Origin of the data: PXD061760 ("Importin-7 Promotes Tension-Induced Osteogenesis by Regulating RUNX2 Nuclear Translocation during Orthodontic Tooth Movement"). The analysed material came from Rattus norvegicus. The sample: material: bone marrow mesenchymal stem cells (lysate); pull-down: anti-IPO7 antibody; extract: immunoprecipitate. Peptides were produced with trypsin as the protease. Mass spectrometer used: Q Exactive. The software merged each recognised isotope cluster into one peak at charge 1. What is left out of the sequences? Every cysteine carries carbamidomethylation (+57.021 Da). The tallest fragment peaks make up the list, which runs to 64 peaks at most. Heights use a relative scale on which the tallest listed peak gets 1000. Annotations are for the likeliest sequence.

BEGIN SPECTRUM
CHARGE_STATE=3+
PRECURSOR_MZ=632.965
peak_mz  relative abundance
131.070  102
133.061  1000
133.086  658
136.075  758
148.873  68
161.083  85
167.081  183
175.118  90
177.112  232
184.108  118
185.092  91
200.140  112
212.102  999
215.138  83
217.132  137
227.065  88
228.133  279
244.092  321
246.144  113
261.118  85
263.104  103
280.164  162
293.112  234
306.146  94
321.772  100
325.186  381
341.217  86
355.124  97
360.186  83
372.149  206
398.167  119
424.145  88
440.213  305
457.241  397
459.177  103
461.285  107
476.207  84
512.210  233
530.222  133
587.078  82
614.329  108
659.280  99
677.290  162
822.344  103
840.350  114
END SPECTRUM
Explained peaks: [(133.06, "y1"), (246.14, "y2"), (360.19, "y3"), (457.24, "y4"), (244.09, "b2"), (372.15, "b3"), (459.18, "b4"), (530.22, "b5"), (677.29, "b6"), (840.35, "b7"), (228.13, "y2-H2O"), (440.21, "y4-NH3"), (227.07, "b2-NH3"), (355.12, "b3-NH3"), (512.21, "b5-H2O"), (659.28, "b6-H2O"), (822.34, "b7-H2O"), (184.11, "internal PN-CO"), (212.10, "internal PN"), (293.11, "internal YE"), (306.15, "internal SAF"), (325.19, "internal PNL"), (341.22, "internal ILN"), (136.08, "immonium Y")]
Candidate peptides:
  DQQSAFYEILNMPNLN, 0.99
Mods: none
Chemical formula: C83H125N21O28S
Calculated monoisotopic mass: 1895.8724 Da
Explained intensity: 69%
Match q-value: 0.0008
Organism: Staphylococcus aureus
Neutral mass: 1895.873 Da
Cleavage: one end was not made by the enzyme
Order taken from the database: D1-Q2, E8-M12